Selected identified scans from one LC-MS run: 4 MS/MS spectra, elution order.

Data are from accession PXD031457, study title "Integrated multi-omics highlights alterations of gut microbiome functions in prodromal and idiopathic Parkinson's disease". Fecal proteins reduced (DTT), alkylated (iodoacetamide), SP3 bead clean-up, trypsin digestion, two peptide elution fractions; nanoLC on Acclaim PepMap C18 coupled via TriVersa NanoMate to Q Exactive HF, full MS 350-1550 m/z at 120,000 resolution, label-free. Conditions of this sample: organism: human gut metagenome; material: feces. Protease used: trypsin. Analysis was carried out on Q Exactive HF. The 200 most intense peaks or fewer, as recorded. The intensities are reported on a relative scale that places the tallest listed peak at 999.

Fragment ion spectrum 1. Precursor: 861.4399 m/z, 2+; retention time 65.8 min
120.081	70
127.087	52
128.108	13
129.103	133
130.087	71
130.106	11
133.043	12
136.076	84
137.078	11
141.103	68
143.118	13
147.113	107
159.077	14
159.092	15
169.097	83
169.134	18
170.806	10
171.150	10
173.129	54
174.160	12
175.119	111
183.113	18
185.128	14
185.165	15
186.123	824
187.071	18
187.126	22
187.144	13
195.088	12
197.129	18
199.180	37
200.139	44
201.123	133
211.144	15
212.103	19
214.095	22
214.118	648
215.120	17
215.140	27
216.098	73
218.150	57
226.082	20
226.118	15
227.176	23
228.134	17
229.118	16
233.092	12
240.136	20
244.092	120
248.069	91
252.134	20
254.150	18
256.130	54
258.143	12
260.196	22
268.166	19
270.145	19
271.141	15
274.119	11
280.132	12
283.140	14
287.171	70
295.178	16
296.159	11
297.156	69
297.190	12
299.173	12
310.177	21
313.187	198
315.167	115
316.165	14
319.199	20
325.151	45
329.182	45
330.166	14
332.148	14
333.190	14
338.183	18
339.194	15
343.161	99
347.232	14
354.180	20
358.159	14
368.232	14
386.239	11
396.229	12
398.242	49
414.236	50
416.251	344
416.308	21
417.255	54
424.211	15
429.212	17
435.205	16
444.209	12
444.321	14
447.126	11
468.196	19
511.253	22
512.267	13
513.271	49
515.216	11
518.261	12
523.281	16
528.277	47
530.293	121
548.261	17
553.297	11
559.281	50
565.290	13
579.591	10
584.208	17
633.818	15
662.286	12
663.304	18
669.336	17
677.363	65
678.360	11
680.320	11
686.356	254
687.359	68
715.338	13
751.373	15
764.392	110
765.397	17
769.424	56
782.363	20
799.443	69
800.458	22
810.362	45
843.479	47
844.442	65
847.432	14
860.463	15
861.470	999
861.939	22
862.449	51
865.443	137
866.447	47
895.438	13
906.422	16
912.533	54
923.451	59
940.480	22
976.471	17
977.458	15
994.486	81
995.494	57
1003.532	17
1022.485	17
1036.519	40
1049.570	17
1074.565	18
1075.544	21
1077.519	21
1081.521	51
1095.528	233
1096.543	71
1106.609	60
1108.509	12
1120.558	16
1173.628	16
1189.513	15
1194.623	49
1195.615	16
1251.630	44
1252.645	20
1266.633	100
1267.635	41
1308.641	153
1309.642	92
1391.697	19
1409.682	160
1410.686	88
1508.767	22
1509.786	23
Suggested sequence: ENVIC(cam)GHLIPAGTGQR, probability 0.99
Elemental formula: C72H120N24O23S
Calculated monoisotopic mass: 1720.8679 Da
Precursor mass error: -1.5 ppm
Measured neutral mass: 1720.865 Da
Order not shown by the fragments: E1-N2, P10-A11, G12-Q15
Assigned peaks: 175.119 -> y1; 518.261 -> y5; 686.356 -> y7; 799.443 -> y8; 912.533 -> y9; 1049.570 -> y10; 1106.609 -> y11; 1266.633 -> y12; 633.818 -> y12(2+); 244.092 -> b2; 343.161 -> b3; 810.362 -> b7; 923.451 -> b8; 1036.519 -> b9; 669.336 -> y7-NH3; 226.082 -> b2-H2O; 325.151 -> b3-H2O; 906.422 -> b8-NH3; 216.098 -> a2; 315.167 -> a3; 782.363 -> a7; 133.043 -> Imm-C(cam); 687.359 -> y7 iso1; 1267.635 -> y12 iso1

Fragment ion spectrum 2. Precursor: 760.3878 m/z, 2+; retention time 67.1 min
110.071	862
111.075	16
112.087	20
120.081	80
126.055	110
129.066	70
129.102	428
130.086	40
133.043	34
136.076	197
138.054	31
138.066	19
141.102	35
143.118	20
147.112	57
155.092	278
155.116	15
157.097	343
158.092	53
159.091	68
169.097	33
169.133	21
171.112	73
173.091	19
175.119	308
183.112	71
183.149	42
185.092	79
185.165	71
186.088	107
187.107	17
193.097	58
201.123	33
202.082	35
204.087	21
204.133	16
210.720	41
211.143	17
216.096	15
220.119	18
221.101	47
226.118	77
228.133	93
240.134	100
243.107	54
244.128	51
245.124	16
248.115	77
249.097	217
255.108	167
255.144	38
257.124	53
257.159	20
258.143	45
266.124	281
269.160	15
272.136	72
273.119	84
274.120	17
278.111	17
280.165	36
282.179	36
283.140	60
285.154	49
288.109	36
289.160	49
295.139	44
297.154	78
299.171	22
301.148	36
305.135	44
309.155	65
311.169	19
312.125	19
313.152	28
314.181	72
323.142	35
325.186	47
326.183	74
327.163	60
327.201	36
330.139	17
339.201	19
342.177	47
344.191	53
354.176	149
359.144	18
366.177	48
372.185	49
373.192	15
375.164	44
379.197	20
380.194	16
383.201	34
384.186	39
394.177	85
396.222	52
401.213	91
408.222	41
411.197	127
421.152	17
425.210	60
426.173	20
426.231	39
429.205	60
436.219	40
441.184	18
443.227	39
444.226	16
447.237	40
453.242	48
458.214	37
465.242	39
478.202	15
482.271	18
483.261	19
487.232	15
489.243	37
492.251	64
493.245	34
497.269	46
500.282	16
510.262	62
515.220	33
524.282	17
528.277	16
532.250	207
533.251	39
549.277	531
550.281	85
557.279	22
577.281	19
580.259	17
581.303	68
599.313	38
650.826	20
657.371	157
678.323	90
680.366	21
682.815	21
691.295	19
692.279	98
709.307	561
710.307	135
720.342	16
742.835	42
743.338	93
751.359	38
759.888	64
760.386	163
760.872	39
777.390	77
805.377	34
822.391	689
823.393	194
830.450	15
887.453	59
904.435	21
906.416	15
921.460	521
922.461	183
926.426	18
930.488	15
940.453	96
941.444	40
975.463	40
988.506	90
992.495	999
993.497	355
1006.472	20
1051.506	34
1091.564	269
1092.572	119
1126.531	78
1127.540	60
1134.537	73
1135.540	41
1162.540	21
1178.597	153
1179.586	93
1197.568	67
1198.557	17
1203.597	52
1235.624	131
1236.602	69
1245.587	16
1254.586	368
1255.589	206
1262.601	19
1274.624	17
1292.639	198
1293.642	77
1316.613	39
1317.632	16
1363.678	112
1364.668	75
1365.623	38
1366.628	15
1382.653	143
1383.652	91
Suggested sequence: GVAGGSVAVLC(cam)PYNR, probability 0.99
Elemental formula: C65H106N20O20S
Calculated monoisotopic mass: 1518.7613 Da
Precursor mass error: -0.2 ppm
Measured neutral mass: 1518.761 Da
Order not shown by the fragments: G1-V2, P12-Y13
Assigned peaks: 175.119 -> y1; 289.160 -> y2; 549.277 -> y4; 709.307 -> y5; 822.391 -> y6; 921.460 -> y7; 992.495 -> y8; 1091.564 -> y9; 1178.597 -> y10; 1235.624 -> y11; 1292.639 -> y12; 1363.678 -> y13; 157.097 -> b2; 228.133 -> b3; 285.154 -> b4; 342.177 -> b5; 429.205 -> b6; 528.277 -> b7; 599.313 -> b8; 158.092 -> y1-NH3; 272.136 -> y2-NH3; 532.250 -> y4-NH3; 692.279 -> y5-NH3; 904.435 -> y7-NH3; 975.463 -> y8-NH3; 1274.624 -> y12-H2O; 411.197 -> b6-H2O; 510.262 -> b7-H2O; 581.303 -> b8-H2O; 680.366 -> b9-H2O; 129.102 -> a2; 257.159 -> a4; 314.181 -> a5; 401.213 -> a6; 500.282 -> a7; 760.386 -> prec(2+); 129.066 -> internal-AG; 143.118 -> internal-VA-CO; 169.097 -> internal-SV-H2O; 171.112 -> internal-VA; 186.088 -> internal-AGG; 187.107 -> internal-SV; 202.082 -> internal-GGS; 226.118 -> internal-GSV-H2O; 240.134 -> internal-SVA-H2O; 244.128 -> internal-GSV; 258.143 -> internal-SVA; 273.119 -> internal-AGGS; 274.120 -> internal-LC(cam); 278.111 -> internal-YN; 301.148 -> internal-GGSV; 373.192 -> internal-VLC(cam); 375.164 -> internal-PYN; 421.152 -> internal-C(cam)PY; 444.226 -> internal-AVLC(cam); 112.087 -> Imm-R-NH3; 133.043 -> Imm-C(cam); 136.076 -> Imm-Y; 533.251 -> y4-NH3 iso1; 550.281 -> y4 iso1; 710.307 -> y5 iso1; 823.393 -> y6 iso1; 922.461 -> y7 iso1; 993.497 -> y8 iso1; 1092.572 -> y9 iso1; 1293.642 -> y12 iso1

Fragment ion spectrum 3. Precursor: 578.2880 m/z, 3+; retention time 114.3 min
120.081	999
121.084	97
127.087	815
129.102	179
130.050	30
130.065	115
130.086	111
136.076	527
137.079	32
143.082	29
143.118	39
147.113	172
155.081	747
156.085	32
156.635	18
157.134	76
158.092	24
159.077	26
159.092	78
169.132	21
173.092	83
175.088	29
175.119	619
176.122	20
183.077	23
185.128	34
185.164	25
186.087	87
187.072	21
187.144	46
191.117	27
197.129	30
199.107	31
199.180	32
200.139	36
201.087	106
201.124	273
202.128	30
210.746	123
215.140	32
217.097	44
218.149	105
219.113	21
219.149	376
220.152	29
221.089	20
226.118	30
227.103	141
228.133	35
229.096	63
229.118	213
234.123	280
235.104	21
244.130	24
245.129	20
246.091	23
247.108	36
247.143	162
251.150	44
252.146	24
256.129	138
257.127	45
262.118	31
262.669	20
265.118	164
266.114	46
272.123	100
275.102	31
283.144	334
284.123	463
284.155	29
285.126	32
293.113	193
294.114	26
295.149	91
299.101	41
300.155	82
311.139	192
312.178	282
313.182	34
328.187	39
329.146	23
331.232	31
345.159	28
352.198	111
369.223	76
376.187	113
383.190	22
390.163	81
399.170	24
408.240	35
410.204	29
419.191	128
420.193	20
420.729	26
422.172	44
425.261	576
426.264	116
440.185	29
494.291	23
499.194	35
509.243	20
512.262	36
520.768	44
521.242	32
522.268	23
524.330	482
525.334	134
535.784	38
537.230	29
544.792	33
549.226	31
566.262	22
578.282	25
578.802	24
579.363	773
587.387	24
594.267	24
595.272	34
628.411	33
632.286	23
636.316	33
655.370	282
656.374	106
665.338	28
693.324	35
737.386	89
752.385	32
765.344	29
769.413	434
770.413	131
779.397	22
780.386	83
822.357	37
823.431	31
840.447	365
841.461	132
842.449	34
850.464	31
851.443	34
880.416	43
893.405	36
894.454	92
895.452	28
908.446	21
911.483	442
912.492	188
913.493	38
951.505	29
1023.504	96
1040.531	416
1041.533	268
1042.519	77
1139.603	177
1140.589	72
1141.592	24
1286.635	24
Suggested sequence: GPEYFVEAANMVLHR, probability 0.99
Elemental formula: C78H117N21O22S
Calculated monoisotopic mass: 1731.8403 Da
Precursor mass error: +1.1 ppm
Measured neutral mass: 1731.842 Da
Order not shown by the fragments: G1-P2, Y4-F5
Assigned peaks: 175.119 -> y1; 312.178 -> y2; 425.261 -> y3; 524.330 -> y4; 262.669 -> y4(2+); 655.370 -> y5; 328.187 -> y5(2+); 769.413 -> y6; 840.447 -> y7; 420.729 -> y7(2+); 911.483 -> y8; 1040.531 -> y9; 520.768 -> y9(2+); 1139.603 -> y10; 155.081 -> b2; 284.123 -> b3; 693.324 -> b6; 893.405 -> b8; 158.092 -> y1-NH3; 295.149 -> y2-NH3; 752.385 -> y6-NH3; 823.431 -> y7-NH3; 894.454 -> y8-NH3; 1023.504 -> y9-NH3; 266.114 -> b3-H2O; 127.087 -> a2; 256.129 -> a3; 143.082 -> internal-AA; 173.092 -> internal-EA-CO; 183.077 -> internal-EA-H2O; 186.087 -> internal-AN; 199.107 -> internal-PE-CO; 201.087 -> internal-EA; 201.124 -> internal-VE-CO; 219.149 -> internal-FV-CO; 227.103 -> internal-PE; 229.118 -> internal-VE; 246.091 -> internal-NM; 247.143 -> internal-FV; 251.150 -> internal-LH; 257.127 -> internal-AAN; 265.118 -> internal-EY-CO; 272.123 -> internal-EAA; 275.102 -> internal-EY-H2O; 283.144 -> internal-YF-CO; 293.113 -> internal-EY; 300.155 -> internal-VEA; 311.139 -> internal-YF; 345.159 -> internal-NMV; 376.187 -> internal-FVE; 390.163 -> internal-PEY; 410.204 -> internal-YFV; 537.230 -> internal-PEYF; 765.344 -> internal-PEYFVE; 120.081 -> Imm-F; 136.076 -> Imm-Y; 121.084 -> Imm-F iso1; 137.079 -> Imm-Y iso1; 156.085 -> b2 iso1; 176.122 -> y1 iso1; 202.128 -> internal-VE-CO iso1; 220.152 -> internal-FV-CO iso1; 285.126 -> b3 iso1; 294.114 -> internal-EY iso1; 313.182 -> y2 iso1; 426.264 -> y3 iso1; 525.334 -> y4 iso1; 656.374 -> y5 iso1; 770.413 -> y6 iso1; 895.452 -> y8-NH3 iso1; 912.492 -> y8 iso1; 913.493 -> y8 iso2; 1041.533 -> y9 iso1

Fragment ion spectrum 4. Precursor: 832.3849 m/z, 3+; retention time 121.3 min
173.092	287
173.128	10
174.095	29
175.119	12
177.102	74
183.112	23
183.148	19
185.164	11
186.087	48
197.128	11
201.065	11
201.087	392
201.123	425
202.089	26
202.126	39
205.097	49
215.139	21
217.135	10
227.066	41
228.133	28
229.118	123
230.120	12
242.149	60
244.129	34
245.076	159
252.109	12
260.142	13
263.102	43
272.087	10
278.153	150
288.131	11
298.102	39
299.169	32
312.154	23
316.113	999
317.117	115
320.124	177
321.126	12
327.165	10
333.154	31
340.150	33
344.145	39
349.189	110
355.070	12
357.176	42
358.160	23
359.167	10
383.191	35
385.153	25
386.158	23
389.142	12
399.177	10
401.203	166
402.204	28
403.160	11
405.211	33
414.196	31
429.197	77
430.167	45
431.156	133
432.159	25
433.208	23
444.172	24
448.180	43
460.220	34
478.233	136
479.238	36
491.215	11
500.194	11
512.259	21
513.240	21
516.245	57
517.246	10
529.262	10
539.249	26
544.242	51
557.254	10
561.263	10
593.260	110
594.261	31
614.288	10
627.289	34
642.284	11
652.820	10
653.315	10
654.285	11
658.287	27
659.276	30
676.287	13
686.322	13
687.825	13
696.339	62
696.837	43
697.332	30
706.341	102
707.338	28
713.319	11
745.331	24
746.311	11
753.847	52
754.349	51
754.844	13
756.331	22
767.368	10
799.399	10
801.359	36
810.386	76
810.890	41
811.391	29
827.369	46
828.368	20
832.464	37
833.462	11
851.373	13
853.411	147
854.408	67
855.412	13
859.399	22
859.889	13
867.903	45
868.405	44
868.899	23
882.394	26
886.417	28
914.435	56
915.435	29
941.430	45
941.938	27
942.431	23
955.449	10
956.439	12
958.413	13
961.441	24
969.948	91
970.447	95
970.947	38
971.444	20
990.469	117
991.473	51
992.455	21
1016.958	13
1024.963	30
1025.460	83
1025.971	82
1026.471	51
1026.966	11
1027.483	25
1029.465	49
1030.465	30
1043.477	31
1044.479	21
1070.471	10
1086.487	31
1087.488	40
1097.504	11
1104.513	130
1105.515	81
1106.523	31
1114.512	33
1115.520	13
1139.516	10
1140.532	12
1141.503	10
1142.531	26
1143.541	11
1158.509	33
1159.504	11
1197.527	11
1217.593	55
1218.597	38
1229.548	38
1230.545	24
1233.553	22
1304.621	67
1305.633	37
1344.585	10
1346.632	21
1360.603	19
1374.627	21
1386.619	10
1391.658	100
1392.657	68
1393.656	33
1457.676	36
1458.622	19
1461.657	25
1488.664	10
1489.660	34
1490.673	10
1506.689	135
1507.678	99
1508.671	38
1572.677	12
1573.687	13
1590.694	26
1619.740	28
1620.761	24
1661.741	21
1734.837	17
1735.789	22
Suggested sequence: AEDIQGFDIDSSINHFLDEAMK, probability 0.99
Elemental formula: C108H163N27O39S
Calculated monoisotopic mass: 2494.1322 Da
Precursor mass error: +0.3 ppm
Measured neutral mass: 2494.133 Da
Order not shown by the fragments: A1-E2, M21-K22
Assigned peaks: 278.153 -> y2; 349.189 -> y3; 478.233 -> y4; 593.260 -> y5; 706.341 -> y6; 853.411 -> y7; 990.469 -> y8; 1104.513 -> y9; 1217.593 -> y10; 1304.621 -> y11; 652.820 -> y11(2+); 696.339 -> y12(2+); 1506.689 -> y13; 753.847 -> y13(2+); 810.386 -> y14(2+); 867.903 -> y15(2+); 941.430 -> y16(2+); 969.948 -> y17(2+); 201.087 -> b2; 316.113 -> b3; 429.197 -> b4; 557.254 -> b5; 260.142 -> y2-H2O; 460.220 -> y4-H2O; 288.131 -> y5-H2O(2+); 1087.488 -> y9-NH3; 544.242 -> y9-NH3(2+); 687.825 -> y12-NH3(2+); 1489.660 -> y13-NH3; 745.331 -> y13-NH3(2+); 961.441 -> y17-NH3(2+); 1024.963 -> y18-H2O(2+); 1025.460 -> y18-NH3(2+); 1139.516 -> y20-NH3(2+); 298.102 -> b3-H2O; 539.249 -> b5-H2O; 173.092 -> a2; 401.203 -> a4; 529.262 -> a5; 173.128 -> internal-SI-CO; 177.102 -> internal-GF-CO; 183.112 -> internal-SI-H2O; 186.087 -> internal-QG; 201.123 -> internal-SI; 205.097 -> internal-GF; 227.066 -> internal-ED-H2O; 228.133 -> internal-IN; 229.118 -> internal-DI; 242.149 -> internal-IQ; 245.076 -> internal-ED; 252.109 -> internal-NH; 263.102 -> internal-FD; 299.169 -> internal-IQG; 320.124 -> internal-GFD; 333.154 -> internal-QGF; 340.150 -> internal-EDI-H2O; 344.145 -> internal-DID; 357.176 -> internal-DIQ; 358.160 -> internal-EDI; 399.177 -> internal-NHF; 414.196 -> internal-DIQG; 433.208 -> internal-GFDI; 448.180 -> internal-QGFD; 491.215 -> internal-FDID; 512.259 -> internal-INHF; 174.095 -> a2 iso1; 202.089 -> b2 iso1; 202.126 -> internal-SI iso1; 230.120 -> internal-DI iso1; 317.117 -> b3 iso1; 321.126 -> internal-GFD iso1; 359.167 -> internal-EDI iso1; 402.204 -> a4 iso1; 479.238 -> y4 iso1; 594.261 -> y5 iso1; 696.837 -> y12(2+) iso1; 754.349 -> y13(2+) iso1; 754.844 -> y13(2+) iso2; 810.890 -> y14(2+) iso1; 811.391 -> y14(2+) iso2; 854.408 -> y7 iso1; 855.412 -> y7 iso2; 868.405 -> y15(2+) iso1; 941.938 -> y16(2+) iso1; 942.431 -> y16(2+) iso2; 970.447 -> y17(2+) iso1; 970.947 -> y17(2+) iso2; 971.444 -> y17(2+) iso3; 991.473 -> y8 iso1; 1025.971 -> y18-NH3(2+) iso1; 1026.471 -> y18-NH3(2+) iso2; 1026.966 -> y18-NH3(2+) iso3; 1105.515 -> y9 iso1; 1106.523 -> y9 iso2; 1218.597 -> y10 iso1; 1305.633 -> y11 iso1; 1490.673 -> y13-NH3 iso1